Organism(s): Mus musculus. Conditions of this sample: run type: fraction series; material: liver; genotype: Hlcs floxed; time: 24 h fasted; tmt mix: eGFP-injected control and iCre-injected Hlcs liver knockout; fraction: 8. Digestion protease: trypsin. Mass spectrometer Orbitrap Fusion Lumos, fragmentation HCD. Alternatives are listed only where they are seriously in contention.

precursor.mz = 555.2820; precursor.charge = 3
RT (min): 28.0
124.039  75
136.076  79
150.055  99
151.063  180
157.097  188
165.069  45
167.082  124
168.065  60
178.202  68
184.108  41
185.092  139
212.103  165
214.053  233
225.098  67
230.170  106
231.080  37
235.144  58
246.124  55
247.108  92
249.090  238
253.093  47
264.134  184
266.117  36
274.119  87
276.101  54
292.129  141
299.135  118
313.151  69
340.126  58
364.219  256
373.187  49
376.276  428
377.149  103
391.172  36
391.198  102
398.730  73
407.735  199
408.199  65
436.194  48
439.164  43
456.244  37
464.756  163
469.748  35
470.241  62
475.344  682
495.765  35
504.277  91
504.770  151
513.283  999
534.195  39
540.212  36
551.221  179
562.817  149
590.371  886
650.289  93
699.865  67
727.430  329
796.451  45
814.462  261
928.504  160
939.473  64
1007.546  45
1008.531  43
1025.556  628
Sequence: TM[+15.9949]QYVPNSHDVK[+229.1629] - 0.99
Calculated mass: 1662.8238 Da
Precursor mass error: +0.2 ppm
Explained intensity: 81%
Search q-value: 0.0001
Measured neutral mass: 1662.824 Da
Order taken from the database: T1-M2
Fragment matches: 513.283 (y(7)^2) | 590.371 (y(3)) | 475.344 (y(2)) | 1025.556 (y(7)) | 376.276 (y(1)) | 727.430 (y(4)) | 814.462 (y(5)) | 364.219 (y(4)^2) | 249.090 (b(2)) | 407.735 (y(5)^2) | 264.134 (internal QY-CO) | 551.221 (internal PNSHD) | 212.103 (internal PN) | 464.756 (y(6)^2) | 928.504 (y(6)) | 504.770 (y(7)-NH3^2) | 562.817 (y(8)^2) | 292.129 (internal QY) | 185.092 (b(2)-CH4SO) | 299.135 (internal PNS) | 230.170 (tag ion) | 377.149 (b(3)) | 391.198 (internal QYV) | 650.289 (internal PNSHDV) | 504.277 (y(7)-H2O^2) | 136.076 (imm(Y)) | 398.730 (y(5)-H2O^2) | 313.151 (b(3)-CH4SO) | 225.098 (internal SH) | 699.865 (y(10)-NH3^2) | 340.126 (internal SHD) | 276.101 (internal M[+15.9949]Q) | 436.194 (internal PNSH) | 253.093 (internal HD) | 1007.546 (y(7)-H2O) | 796.451 (y(5)-H2O) | 439.164 (internal M[+15.9949]QY) | 1008.531 (y(7)-NH3) | 184.108 (internal PN-CO) | 456.244 (y(6)-NH3^2) | 231.080 (b(2)-H2O) | 540.212 (b(4))